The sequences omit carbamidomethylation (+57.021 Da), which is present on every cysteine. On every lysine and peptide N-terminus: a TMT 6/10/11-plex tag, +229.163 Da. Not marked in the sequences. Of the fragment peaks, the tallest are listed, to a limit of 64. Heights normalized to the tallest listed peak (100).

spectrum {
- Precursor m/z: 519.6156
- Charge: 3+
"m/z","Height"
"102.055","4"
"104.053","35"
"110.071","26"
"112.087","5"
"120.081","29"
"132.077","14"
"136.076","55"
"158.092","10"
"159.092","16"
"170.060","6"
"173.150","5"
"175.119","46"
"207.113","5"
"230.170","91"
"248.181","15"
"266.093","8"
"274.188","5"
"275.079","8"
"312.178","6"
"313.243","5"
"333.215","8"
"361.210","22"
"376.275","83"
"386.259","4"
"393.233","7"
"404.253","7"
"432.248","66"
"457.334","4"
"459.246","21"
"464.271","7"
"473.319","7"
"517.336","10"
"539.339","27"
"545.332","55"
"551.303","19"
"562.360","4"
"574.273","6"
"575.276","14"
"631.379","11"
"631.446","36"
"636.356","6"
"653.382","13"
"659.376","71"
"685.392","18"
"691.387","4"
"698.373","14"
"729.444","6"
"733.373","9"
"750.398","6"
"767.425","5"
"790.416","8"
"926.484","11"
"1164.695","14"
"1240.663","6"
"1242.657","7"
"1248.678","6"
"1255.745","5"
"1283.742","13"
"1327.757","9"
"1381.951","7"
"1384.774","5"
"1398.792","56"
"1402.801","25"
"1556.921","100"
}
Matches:
1. MALNMNNYK [firm]
Mods: only the fixed ones; Molecular formula: C62[13C]8H115N15[15N]2O18S2; Mass error: -0.4 ppm; Explained intensity: 47%; Cleavages seen: 8 of 8; From protein: Isoform 2 of Nebulette (NEBL, O76041-2); Position in protein: 37-45; Precursor neutral mass: 1555.825 Da; Order not fixed by the main ion series: none
Ions assigned:
376.275  y1
539.339  y2
653.382  y3
767.425  y4
361.210  b1
432.248  b2
545.332  b3
659.376  b4
790.416  b5
636.356  y3-17
750.398  y4-17
333.215  a1
404.253  a2
517.336  a3
631.379  a4
104.053  Imm-M
136.076  Imm-Y
230.170  tag ion

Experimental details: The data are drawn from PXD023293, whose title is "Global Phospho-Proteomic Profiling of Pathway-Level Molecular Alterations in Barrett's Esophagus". The analysed material came from Homo sapiens. Experimental condition: material: esophageal biopsy; multiplexed: Barrett's esophagus, paired adjacent normal and non-Barrett's control biopsies. The proteins were cleaved with trypsin. For these measurements the instrument was Q Exactive HF-X. These are deconvoluted peaks, so an ion of higher charge, the precursor included, can appear at its 1+ m/z.